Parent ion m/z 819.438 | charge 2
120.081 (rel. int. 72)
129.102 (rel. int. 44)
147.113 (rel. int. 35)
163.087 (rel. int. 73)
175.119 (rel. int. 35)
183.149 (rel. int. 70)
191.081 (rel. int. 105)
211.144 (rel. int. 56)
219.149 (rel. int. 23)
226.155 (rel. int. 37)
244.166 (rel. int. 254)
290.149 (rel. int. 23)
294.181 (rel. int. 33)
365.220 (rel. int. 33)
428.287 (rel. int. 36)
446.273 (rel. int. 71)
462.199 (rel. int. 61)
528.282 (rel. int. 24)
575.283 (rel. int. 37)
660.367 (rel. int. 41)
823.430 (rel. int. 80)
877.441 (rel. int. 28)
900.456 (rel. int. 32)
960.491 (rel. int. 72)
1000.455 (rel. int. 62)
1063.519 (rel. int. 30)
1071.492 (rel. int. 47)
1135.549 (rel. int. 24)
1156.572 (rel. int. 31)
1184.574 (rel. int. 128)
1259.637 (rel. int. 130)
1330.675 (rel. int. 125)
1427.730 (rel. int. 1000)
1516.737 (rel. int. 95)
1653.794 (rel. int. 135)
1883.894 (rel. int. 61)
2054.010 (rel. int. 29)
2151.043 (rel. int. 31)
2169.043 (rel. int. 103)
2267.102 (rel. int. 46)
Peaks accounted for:
| m/z | ion |
|---|---|
| 147.113 | y1 |
| 244.166 | y2 |
| 428.287 | y4 |
| 900.456 | y8 |
| 1063.519 | y9 |
| 1330.675 | y12 |
| 1427.730 | y13 |
| 211.144 | b2 |
| 129.102 | y1-H2O |
| 226.155 | y2-H2O |
| 183.149 | a2 |
| 294.181 | PPV internal |
| 365.220 | PPVA internal |
| 528.282 | PPVAY internal |
Match: PLPPVAYGNWDALPK
Probability correct: 99%
Modified residues: none; Chemical formula: C79H116N18O20; Monoisotopic mass: 1636.8613 Da; Matched intensity: 52%; Backbone bonds with an ion: 7 of 14; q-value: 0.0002; Organism: Nematostella vectensis; Observed mass: 1636.861 Da

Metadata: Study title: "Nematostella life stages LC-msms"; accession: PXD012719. Sample organism: Nematostella vectensis. Enzyme used for proteolysis: trypsin. Instrument | Q Exactive. Note that fragments of known charge are reported as if singly charged.